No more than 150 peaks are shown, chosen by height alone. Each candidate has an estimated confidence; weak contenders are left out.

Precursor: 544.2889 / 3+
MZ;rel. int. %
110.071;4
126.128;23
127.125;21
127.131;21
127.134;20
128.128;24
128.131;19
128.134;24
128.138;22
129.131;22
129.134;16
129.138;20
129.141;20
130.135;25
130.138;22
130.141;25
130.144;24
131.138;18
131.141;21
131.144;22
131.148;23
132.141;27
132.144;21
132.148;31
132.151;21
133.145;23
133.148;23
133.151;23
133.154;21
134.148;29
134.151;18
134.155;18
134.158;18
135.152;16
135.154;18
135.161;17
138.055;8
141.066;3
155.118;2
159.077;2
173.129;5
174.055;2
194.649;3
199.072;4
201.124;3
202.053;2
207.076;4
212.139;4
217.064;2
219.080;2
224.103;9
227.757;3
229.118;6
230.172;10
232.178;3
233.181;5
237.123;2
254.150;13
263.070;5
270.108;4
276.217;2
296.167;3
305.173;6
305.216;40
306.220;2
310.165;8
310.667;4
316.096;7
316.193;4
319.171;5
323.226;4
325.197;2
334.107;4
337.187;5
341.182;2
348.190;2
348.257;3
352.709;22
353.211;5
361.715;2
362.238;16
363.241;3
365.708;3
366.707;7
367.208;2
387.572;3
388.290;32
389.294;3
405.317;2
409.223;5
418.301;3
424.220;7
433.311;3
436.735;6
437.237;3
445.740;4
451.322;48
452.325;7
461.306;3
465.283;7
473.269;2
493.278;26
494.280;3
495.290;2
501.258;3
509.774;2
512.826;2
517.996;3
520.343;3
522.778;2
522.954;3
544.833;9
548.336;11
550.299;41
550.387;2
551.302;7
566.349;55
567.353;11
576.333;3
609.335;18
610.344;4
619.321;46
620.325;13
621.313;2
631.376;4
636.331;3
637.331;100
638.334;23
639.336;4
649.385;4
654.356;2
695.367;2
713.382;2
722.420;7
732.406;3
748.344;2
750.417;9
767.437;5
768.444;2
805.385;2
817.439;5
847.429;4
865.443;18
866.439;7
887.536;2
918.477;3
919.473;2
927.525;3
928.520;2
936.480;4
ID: none found

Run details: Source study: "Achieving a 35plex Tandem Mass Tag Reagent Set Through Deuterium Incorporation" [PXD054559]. The sample comes from Homo sapiens. Recorded for this sample: material: cells. The enzyme used for digestion was trypsin. Fragmentation was done with HCD.